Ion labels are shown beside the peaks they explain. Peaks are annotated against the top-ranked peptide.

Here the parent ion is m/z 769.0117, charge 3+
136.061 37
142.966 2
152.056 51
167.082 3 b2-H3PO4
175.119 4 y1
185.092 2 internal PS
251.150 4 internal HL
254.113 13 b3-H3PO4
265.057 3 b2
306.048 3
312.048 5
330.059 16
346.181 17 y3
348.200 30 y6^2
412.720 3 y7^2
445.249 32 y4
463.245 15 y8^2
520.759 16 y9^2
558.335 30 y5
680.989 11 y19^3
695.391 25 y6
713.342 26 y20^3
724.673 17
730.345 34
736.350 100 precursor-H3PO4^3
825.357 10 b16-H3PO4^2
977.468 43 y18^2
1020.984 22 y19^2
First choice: S(ph)PSGSQRPSVSDDTEHLVNGR 95%
Formula: C89H146N31O39P
Calculated monoisotopic mass: 2304.0132 Da
Precursor mass error: +0.0 ppm
Matched intensity: 71%
Backbone bonds with an ion: 11 of 20
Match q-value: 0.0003
Order taken from the database: G4-D12, N19-G20

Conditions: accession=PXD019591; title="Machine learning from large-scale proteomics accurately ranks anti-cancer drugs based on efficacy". Sample origin: Homo sapiens. Recorded for this sample: material: cancer cell line. Cleaved with trypsin. Which instrument? Q Exactive Plus.